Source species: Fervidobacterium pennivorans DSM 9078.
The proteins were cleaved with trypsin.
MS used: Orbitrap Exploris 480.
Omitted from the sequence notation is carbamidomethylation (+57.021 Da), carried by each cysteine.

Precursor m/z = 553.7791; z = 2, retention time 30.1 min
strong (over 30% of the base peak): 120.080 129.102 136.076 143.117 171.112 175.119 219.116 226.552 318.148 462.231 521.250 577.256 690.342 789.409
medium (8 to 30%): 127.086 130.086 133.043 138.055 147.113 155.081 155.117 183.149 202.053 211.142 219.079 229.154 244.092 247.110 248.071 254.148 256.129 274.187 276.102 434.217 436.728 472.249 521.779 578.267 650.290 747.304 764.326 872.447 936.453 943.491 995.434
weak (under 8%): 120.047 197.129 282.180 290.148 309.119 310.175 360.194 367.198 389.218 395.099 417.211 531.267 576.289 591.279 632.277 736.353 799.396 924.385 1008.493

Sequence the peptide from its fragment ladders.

A precursor at m/z 553.7791 with charge 2+ means a neutral mass of 1105.544 Da.

y series, reading in from the C-terminus, initial value water plus a proton (19.018):
y1 175.119: +156.101 = R
y2 290.148: +115.029 = D
y4 462.231: +172.083 = a gap that could be A + T
y5 577.256: +115.025 = D
y6 690.342: +113.086 = L/I
y7 789.409: +99.067 = V
y8 936.453: +147.044 = M(+15.99)
What remains between the final y ion and the whole peptide (MH+)? 170.10 = a gap that could be A + V, or G + L/I

b series, reading in from the N-terminus, initial value a proton (1.007):
b2 171.112: +170.105 = a gap that could be A + V, or G + L/I
b3 318.148: +147.036 = M(+15.99)
b4 417.211: +99.063 = V

Sequence with mass gaps: (170.105 Da)M[+15.9949]VLD(172.083 Da)DR. Any L could be I.

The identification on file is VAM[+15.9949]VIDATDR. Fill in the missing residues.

Gap 170.105 -> VA (170.106)
Gap 172.083 -> AT (172.085)
Total: 1105.544 Da calculated, 1105.544 Da from the precursor.

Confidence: almost certain
Identified fragments: 690.342 = y6, 789.409 = y7, 577.256 = y5, 175.119 = y1, 318.148 = b3, 462.231 = y4, 171.112 = b2, 143.117 = a2, 872.447 = y8-CH4SO, 936.453 = y8, 521.779 = precursor-CH4SO^2, 254.148 = b3-CH4SO, 943.491 = y9-CH4SO, 290.148 = y2, 799.396 = b8-H2O, 417.211 = b4, 360.194 = M[+15.9949]VI internal